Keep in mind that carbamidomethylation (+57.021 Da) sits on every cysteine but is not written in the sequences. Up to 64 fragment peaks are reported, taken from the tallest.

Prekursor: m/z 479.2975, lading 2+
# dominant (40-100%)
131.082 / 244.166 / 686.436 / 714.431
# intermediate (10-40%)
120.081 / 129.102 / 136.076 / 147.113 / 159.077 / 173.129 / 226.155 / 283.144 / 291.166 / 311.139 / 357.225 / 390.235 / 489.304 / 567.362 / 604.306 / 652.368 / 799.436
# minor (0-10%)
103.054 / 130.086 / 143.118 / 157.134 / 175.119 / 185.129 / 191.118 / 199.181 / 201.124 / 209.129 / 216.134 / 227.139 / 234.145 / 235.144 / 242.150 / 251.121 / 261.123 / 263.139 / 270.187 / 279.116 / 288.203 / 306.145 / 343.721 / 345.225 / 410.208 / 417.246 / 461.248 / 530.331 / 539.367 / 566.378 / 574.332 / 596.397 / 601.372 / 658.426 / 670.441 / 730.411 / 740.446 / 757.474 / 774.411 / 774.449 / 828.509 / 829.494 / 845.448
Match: SLRPLFPK
ID confidence: 99%
PTMs: none; Formula: C46H76N12O10; Calculated monoisotopic mass: 956.5807 Da; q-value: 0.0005; Neutral mass: 956.580 Da; Residues the ladder does not order: S1-L2, P4-L5
Marked peaks:
| m/z | ion |
|---|---|
| 714.431 | b6 |
| 244.166 | y2 |
| 686.436 | a6 |
| 129.102 | y1-H2O |
| 567.362 | b5 |
| 147.113 | y1 |
| 226.155 | y2-H2O |
| 357.225 | b3 |
| 120.081 | imm(F) |
| 173.129 | a2 |
| 539.367 | a5 |
| 130.086 | y1-NH3 |
| 201.124 | b2 |
| 601.372 | y5 |
| 740.446 | y6-NH3 |
| 757.474 | y6 |
| 227.139 | y2-NH3 |
Further peaks fit a co-eluting peptide: SAFYVVGSK, charge 2, m/z 479.26; its peaks: b2 159.077, y2 234.145, y3 291.166, b3 306.145, y4 390.235, y5 489.304, y6 652.368, y7 799.436

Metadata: The study's record names Sulfurospirillum multivorans and Sulfurospirillum cavolei NBRC 109482. Experimental condition: material: cells; extract: crude extract, short SDS gel cleanup. Proteolysis: trypsin. Measured on Orbitrap Fusion (HCD).